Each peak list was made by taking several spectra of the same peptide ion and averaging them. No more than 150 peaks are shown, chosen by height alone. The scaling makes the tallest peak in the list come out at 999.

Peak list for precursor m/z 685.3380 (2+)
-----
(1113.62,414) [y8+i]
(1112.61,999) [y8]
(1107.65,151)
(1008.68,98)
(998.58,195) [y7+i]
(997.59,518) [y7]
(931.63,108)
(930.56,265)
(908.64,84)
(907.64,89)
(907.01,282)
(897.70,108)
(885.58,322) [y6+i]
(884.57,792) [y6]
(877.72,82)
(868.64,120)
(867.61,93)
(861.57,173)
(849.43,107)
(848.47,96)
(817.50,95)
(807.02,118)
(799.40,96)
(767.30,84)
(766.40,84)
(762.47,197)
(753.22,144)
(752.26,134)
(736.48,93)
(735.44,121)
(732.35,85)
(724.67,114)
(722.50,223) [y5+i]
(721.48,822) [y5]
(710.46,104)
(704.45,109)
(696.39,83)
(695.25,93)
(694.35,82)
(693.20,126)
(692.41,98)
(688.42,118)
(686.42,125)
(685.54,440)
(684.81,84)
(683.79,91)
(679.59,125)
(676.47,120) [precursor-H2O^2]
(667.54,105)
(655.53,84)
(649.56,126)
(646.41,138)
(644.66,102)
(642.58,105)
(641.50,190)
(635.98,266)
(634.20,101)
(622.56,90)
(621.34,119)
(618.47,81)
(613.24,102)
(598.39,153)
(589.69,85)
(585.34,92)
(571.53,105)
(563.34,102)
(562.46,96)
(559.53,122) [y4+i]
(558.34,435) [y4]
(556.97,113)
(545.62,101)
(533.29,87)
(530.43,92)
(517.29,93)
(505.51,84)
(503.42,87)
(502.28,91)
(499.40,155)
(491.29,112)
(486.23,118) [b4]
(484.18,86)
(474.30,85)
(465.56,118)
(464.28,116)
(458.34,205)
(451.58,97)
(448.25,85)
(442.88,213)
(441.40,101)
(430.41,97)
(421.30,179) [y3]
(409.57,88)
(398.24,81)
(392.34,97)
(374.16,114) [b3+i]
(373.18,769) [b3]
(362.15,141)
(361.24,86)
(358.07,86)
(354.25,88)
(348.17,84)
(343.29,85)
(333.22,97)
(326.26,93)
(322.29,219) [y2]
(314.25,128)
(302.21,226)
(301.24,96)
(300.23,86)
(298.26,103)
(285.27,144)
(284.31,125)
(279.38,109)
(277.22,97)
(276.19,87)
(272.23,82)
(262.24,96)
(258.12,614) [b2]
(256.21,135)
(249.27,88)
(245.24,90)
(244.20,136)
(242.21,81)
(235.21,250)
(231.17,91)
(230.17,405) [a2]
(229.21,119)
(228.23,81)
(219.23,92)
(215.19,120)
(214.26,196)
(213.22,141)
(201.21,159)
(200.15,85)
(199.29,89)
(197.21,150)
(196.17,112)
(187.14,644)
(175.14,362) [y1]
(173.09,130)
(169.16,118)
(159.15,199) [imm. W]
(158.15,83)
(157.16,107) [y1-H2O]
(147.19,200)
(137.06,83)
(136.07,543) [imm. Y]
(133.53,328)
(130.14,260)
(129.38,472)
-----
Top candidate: AWDLYYHVFR
Estimated confidence: 99%
Share of listed intensity explained: 35%
Stretches of unproven order: A1-W2

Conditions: Sample origin: Zea mays. Ions fragmented via HCD. Expect fragment mass errors of up to 0.5 m/z.